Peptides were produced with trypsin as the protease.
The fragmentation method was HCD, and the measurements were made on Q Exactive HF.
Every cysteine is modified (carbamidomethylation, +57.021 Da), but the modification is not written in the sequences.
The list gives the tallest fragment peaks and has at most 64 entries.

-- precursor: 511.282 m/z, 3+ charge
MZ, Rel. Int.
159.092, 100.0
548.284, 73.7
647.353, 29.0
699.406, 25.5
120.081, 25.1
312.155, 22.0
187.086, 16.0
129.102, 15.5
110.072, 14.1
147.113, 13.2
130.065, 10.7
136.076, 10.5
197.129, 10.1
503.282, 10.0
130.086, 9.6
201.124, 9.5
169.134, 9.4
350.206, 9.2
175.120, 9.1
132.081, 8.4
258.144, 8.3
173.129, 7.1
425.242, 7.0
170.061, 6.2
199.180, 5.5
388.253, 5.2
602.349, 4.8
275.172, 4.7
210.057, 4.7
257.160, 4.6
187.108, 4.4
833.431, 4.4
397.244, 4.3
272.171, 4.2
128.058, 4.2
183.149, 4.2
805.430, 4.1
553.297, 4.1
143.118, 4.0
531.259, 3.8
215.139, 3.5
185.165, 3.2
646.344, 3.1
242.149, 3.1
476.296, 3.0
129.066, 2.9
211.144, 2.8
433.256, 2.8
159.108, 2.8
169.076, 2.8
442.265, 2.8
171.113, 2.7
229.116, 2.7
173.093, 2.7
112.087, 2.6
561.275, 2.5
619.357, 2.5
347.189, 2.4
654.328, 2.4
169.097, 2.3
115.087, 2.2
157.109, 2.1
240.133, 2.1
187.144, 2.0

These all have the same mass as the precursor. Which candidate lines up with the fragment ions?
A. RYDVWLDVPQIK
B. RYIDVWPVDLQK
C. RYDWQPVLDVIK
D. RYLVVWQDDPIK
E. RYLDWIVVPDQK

Which one? B, RYIDVWPVDLQK. How many b and y ions match? 5 for A, 11 for B, 1 for C, 2 for D and 4 for E.

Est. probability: 0.99
Peak identities:
ion	m/z
immonium R-NH3	112.087
y1-H2O	129.102
y1-NH3	130.086
immonium Y	136.076
y1	147.113
immonium W	159.092
internal-PV-CO	169.134
internal-PV	197.129
internal-LQ	242.149
y2-H2O	257.160
y2-NH3	258.144
y2	275.172
internal-PVD	312.155
y6++	350.206
y3	388.253
internal-PVDL	425.242
b3	433.256
y4	503.282
b4-NH3	531.259
b4	548.284
internal-PVDLQ	553.297
y5	602.349
a5	619.357
b5	647.353
y6	699.406
b6	833.431